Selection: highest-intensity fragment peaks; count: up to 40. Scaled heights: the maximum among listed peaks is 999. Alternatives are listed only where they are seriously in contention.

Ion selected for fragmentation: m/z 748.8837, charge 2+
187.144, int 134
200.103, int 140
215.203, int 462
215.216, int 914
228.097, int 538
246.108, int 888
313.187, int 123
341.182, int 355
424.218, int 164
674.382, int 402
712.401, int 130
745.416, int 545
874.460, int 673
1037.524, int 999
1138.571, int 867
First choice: SGTLTYEASNQVVK (strong, 90%)
Molecular formula: C64H105N17O24
Monoisotopic mass: 1495.7518 Da
Intensity explained: 72%
Bond coverage: 6 of 13
Precursor neutral mass: 1495.753 Da
Peak identities: b3-H2O = 228.097; b3 = 246.108; b4-H2O = 341.182; y6 = 674.382; y7 = 745.416; y8 = 874.460; y9 = 1037.524; y10 = 1138.571

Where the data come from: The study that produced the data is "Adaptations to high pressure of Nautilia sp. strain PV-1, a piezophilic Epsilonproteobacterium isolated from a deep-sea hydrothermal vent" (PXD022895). Source species: Nautilia sp. PV-1. Cells lysed in Laemmli buffer with sonication and urea, SDS-PAGE gel bands trypsin-digested, peptides desalted on a precolumn and separated on a 75 µm nano column; label-free spectral counting on Q Exactive HF with nanoelectrospray. Conditions of this sample: strain: PV-1; material: cells; genome: NZ_CP026530. Digestion protease: trypsin. Data were collected on Q Exactive HF.